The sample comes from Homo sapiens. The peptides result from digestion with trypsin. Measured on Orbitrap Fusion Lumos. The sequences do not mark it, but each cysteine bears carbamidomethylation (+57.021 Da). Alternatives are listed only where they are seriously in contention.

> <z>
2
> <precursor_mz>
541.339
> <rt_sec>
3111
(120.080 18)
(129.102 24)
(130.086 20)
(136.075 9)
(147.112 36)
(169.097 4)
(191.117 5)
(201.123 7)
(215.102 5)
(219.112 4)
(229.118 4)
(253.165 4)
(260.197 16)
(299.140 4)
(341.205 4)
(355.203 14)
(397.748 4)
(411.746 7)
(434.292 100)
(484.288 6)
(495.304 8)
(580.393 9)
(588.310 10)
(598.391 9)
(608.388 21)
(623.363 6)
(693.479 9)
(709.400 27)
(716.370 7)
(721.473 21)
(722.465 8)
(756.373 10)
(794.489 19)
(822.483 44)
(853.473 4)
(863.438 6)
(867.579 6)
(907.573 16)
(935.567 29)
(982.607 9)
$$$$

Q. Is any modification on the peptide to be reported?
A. No modification to report.

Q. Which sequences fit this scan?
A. VDIRPQLLK
Confidence in the match: secure

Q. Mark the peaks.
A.
m/z 129.102: y1-H2O
m/z 130.086: y1-NH3
m/z 147.112: y1
m/z 201.123: int(DI-CO)
m/z 215.102: b2
m/z 229.118: int(DI)
m/z 260.197: y2
m/z 355.203: b6²⁺
m/z 411.746: b7²⁺
m/z 434.292: y7²⁺
m/z 484.288: b4
m/z 495.304: int(IRPQ)
m/z 598.391: y5
m/z 709.400: b6
m/z 794.489: a7
m/z 822.483: b7
m/z 867.579: y7
m/z 907.573: a8
m/z 935.567: b8
m/z 982.607: y8

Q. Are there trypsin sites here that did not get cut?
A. Missed sites: 0.